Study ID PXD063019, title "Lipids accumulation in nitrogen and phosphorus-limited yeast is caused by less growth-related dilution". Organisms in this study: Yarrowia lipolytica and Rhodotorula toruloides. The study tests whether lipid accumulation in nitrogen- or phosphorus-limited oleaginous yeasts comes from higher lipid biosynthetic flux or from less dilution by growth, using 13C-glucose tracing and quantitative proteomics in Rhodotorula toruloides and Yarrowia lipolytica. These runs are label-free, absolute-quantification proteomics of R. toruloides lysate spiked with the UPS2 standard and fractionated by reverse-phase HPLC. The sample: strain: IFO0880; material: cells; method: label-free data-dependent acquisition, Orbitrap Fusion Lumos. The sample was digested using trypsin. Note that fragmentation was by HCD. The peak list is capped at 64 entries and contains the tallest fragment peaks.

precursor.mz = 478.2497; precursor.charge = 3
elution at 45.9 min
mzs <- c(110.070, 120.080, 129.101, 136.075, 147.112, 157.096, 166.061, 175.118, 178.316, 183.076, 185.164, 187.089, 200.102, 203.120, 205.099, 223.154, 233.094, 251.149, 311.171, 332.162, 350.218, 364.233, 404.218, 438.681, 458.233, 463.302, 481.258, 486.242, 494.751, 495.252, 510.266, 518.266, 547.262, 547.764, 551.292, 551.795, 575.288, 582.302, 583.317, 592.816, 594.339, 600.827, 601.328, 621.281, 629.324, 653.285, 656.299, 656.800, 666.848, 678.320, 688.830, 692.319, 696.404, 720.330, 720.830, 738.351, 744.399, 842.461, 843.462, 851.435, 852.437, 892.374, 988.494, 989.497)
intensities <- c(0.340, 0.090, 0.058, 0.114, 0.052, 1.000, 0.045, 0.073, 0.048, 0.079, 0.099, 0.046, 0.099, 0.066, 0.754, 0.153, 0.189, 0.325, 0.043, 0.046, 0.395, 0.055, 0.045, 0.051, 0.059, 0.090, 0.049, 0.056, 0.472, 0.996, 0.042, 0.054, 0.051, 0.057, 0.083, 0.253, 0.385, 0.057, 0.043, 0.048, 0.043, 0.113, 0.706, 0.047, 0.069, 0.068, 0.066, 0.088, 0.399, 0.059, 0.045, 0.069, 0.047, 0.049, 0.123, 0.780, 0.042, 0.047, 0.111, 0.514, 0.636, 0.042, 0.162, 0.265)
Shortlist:
#1 TMVIHLYGNQTR	99%
Precursor error: -1.4 ppm | Bonds covered: 9 of 11 | Protein's organism: Rhodotorula toruloides | Neutral mass: 1431.727 Da | Order not shown by the fragments: T1-M2, Q10-T11
Explained peaks: imm. H (110.070), imm. Y (136.075), y1 (175.118), a2 (205.099), b2 (233.094), b3 (332.162), int(VIH) (350.218), int(IHL) (364.233), y3 (404.218), int(VIHL) (463.302), int(MVIH) (481.258), y8-NH3²⁺ (486.242), y8²⁺ (494.751), y4 (518.266), y9²⁺ (551.292), y5 (575.288), b5 (582.302), y10²⁺ (600.827), y6 (738.351), y7 (851.435), y8 (988.494)